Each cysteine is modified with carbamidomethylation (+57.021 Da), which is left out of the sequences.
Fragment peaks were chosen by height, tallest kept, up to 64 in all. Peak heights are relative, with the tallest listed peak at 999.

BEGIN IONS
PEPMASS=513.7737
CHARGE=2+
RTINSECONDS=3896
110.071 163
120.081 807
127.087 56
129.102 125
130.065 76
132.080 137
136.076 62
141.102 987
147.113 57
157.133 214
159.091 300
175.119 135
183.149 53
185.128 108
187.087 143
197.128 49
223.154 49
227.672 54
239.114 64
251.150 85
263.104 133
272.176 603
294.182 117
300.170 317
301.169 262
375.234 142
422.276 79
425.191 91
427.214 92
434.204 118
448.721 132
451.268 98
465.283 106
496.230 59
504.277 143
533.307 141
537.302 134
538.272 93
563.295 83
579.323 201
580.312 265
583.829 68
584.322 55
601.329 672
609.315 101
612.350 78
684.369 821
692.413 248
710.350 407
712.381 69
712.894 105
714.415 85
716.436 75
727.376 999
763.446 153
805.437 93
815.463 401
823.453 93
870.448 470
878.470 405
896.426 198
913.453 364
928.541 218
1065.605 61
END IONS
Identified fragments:
y1	147.113
y2	294.182
y3	465.283
y4	580.312
y5	727.376
y6	913.453
b2	300.170
y1-H2O	129.102
y5-NH3	710.350
y6-NH3	896.426
y6-NH3++	448.721
a2	272.176
internal FDK[+43.0058]	434.204
F immonium	120.081
W immonium	159.091
Peptide call: IWFDK[+43.0058]FK (90%)
Modified residues: carbamylation on K5
Formula: C52H71N11O11
Monoisotopic mass: 1025.5335 Da
Precursor error: -0.6 ppm
Bonds covered: 6 of 6
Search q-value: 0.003
Protein: Elongation factor 1-delta (EEF1D, P29692)

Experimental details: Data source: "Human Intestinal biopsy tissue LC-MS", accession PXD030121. Sample origin: Homo sapiens. The sample: material: colon biopsy tissue; clinical group: severe ulcerative colitis; treatment: none (no infliximab history). Cleavage enzyme: trypsin. Instrument: Orbitrap Exploris 480; fragmentation: HCD.